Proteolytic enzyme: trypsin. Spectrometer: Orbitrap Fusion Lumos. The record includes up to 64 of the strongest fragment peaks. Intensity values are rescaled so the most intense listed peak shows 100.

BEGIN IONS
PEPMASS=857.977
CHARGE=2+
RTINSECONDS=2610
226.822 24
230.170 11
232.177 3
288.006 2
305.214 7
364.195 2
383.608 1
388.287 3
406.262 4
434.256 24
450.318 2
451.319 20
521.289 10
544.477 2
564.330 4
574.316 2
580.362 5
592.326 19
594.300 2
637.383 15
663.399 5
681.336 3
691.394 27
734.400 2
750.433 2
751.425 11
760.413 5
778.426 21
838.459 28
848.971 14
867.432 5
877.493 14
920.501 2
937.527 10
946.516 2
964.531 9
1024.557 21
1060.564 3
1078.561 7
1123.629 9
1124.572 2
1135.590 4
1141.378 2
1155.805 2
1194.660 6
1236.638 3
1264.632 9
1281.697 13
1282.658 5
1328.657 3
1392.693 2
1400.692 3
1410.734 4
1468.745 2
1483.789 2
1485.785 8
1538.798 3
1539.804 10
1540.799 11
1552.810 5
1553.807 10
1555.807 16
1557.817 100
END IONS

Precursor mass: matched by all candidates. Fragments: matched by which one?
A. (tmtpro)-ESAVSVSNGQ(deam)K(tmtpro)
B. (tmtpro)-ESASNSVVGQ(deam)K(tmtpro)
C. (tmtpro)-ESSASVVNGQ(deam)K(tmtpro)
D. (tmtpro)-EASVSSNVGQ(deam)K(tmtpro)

A
b and y ions matched to peaks: 20 for A, 12 for B, 12 for C and 14 for D.

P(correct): 99%
Peak annotations:
838.46	y5
691.39	b4
434.26	b1
1024.56	y7
778.43	b5
451.32	y1
592.33	b3
637.38	y3
877.49	b6
848.97	p-H2O^2
1281.70	y10
751.43	y4
521.29	b2
937.53	y6
1123.63	y8
1264.63	b10
964.53	b7
305.21	whole tag
1078.56	b8
1194.66	y9
663.40	a4
760.41	b5-H2O
580.36	y2
564.33	a3
406.26	a1
1135.59	b9
1060.56	b8-H2O
1236.64	a10
750.43	a5
734.40	y4-NH3
920.50	y6-NH3
574.32	b3-H2O
946.52	b7-H2O